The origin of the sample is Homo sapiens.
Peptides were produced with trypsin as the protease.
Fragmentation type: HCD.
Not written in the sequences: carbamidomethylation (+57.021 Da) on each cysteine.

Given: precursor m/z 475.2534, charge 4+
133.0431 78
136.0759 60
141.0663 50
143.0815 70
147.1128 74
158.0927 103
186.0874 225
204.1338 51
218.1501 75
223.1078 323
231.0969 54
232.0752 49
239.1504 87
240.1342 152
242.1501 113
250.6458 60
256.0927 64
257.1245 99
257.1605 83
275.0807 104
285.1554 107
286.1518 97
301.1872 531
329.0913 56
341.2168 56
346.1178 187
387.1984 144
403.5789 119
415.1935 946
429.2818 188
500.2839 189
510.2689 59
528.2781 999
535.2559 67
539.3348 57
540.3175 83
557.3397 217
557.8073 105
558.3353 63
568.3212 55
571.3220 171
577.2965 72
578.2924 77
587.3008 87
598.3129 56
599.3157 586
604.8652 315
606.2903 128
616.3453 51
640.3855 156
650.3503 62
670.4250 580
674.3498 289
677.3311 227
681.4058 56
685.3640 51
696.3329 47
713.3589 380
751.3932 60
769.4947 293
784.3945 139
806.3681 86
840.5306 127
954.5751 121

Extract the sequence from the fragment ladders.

The precursor ion (m/z 475.2534, charge 4+) has a neutral mass of 1896.984 Da.

y ladder from the C-terminus, baseline water + proton = 19.018:
y1 147.1128: +128.0950 = K
y2 204.1338: +57.0210 = G
y3 301.1872: +97.0534 = P
y4 429.2818: +128.0946 = K
y5 557.3397: +128.0579 = Q
y6 670.4250: +113.0853 = L/I
y7 769.4947: +99.0697 = V
y8 840.5306: +71.0359 = A
y9 954.5751: +114.0445 = N
Subtracting the last y ion from MH+: 943.42 = a stretch of undetermined residues

b series, N-terminal end first, starting from the mass of a proton (1.007):
b2 286.1518: +285.1445 = possibly E + R, or V + W
b3 415.1935: +129.0417 = E
b4 528.2781: +113.0846 = L/I
b5 599.3157: +71.0376 = A
b6 713.3589: +114.0432 = N
b7 784.3945: +71.0356 = A

Joining the ladders at b 784.3945 and y 954.5751: 160.03 = C(+57.02)

That gives {285.1445}ELANACNAVLQKPGK; these steps do not settle the rest. Each L may be isoleucine.

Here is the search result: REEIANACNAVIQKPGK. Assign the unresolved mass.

- RE: calculated 285.144, observed 285.1445
Peptide mass: 1896.984 Da (calculated).

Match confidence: 99%
Identified fragments:
y1: 147.1128
y2: 204.1338
y3: 301.1872
y4: 429.2818
y5: 557.3397
y6: 670.4250
y7: 769.4947
y8: 840.5306
y9: 954.5751
y10++: 557.8073
y12++: 650.3503
b2: 286.1518
b3: 415.1935
b4: 528.2781
b5: 599.3157
b6: 713.3589
b7: 784.3945
y5-NH3: 540.3175
b4-H2O: 510.2689
b6-NH3: 696.3329
a3: 387.1984
a4: 500.2839
a5: 571.3220
a6: 685.3640
int. AN-CO: 158.0927
int. AN: 186.0874
int. AC: 232.0752
int. IQ: 242.1501
int. ANA: 257.1245
int. QK: 257.1605
int. CN: 275.0807
int. NAV: 285.1554
int. VIQ: 341.2168
int. NAC: 346.1178
C(cam) immonium: 133.0431